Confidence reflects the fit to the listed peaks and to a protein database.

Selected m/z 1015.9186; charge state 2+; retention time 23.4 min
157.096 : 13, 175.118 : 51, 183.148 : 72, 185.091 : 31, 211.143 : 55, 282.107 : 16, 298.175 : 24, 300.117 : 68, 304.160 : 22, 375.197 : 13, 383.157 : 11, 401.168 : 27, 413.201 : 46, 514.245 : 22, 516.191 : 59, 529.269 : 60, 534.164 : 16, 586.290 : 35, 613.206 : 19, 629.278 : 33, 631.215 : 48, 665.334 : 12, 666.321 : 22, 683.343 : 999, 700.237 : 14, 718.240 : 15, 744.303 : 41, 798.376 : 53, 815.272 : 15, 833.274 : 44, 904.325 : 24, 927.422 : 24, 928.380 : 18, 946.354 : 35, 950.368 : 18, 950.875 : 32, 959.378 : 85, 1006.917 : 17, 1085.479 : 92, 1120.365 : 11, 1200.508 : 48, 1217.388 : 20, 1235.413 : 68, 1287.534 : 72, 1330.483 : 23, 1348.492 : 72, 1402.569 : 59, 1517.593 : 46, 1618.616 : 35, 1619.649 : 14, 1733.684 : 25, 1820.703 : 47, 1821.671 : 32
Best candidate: LPSDTDDSDASEDPGPGAER - 99%
Modifications: none
Calculated monoisotopic mass: 2029.8349 Da
Precursor error: -6.0 ppm
Matched intensity: 88%
Cleavages seen: 17 of 19
Protein match: 18S rRNA aminocarboxypropyltransferase (TSR3, Q9UJK0)
Protein positions: 257-276
Protein's organism: Homo sapiens
Neutral mass: 2029.823 Da
Residues whose order the peaks leave open: A10-S11, P16-G17
What each peak is: y1 = 175.12, y2 = 304.16, y3 = 375.20, y5 = 529.27, y6 = 586.29, y7 = 683.34, y8 = 798.38, y9 = 927.42, y11 = 1085.48, y12 = 1200.51, y13 = 1287.53, y14 = 1402.57, y15 = 1517.59, y17 = 1733.68, y18 = 1820.70, y19 2+ = 959.38, b2 = 211.14, b3 = 298.18, b4 = 413.20, b5 = 514.25, b6 = 629.28, b7 = 744.30, b9 = 946.35, b13 = 1348.49, y7-H2O = 665.33, y7-NH3 = 666.32, y19-H2O 2+ = 950.37, y19-NH3 2+ = 950.88, b13-H2O = 1330.48, a2 = 183.15, precursor-H2O 2+ = 1006.92, internal PS-CO = 157.10, internal PS = 185.09, internal PSD-H2O = 282.11, internal PSD = 300.12, internal PSDT = 401.17, internal PSDTD = 516.19, internal PSDTDD = 631.22

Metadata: Species sampled: Homo sapiens. Conditions of this sample: strain: A549; material: cell lysate immunoprecipitate; extract: anti-FLAG immunoprecipitation. Digested with trypsin. Instrument = Orbitrap Exploris 480; fragmentation = HCD.